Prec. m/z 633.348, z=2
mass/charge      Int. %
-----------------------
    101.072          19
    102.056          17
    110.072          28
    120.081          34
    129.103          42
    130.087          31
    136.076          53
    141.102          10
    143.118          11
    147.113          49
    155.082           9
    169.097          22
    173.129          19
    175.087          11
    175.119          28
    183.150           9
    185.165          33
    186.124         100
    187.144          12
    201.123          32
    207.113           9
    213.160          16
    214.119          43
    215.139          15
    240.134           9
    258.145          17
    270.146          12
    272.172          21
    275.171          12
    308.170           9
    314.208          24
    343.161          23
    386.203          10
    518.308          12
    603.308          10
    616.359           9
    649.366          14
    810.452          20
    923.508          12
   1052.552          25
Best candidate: NVELGHLVEQK (0.99)
PTMs: none; Molecular formula: C55H92N16O18; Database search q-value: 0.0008; Neutral mass: 1264.681 Da; Order not shown by the fragments: N1-V2, G5-E9
Fragment matches: 147.11: y1, 275.17: y2, 810.45: y7, 214.12: b2, 343.16: b3, 129.10: y1-H2O, 130.09: y1-NH3, 258.15: y2-NH3, 386.20: y3-H2O, 186.12: a2, 308.17: int(LGH), 101.07: immonium Q, 102.06: immonium E, 110.07: immonium H

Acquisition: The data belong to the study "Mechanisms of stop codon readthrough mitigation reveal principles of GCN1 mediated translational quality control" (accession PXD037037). Organisms in this study: Caenorhabditis elegans and Homo sapiens. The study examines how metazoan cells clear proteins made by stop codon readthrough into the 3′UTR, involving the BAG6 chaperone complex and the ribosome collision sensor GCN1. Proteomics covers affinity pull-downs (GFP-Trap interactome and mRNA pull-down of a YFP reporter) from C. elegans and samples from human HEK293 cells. Cleaved with trypsin. Setup: Q Exactive HF, HCD.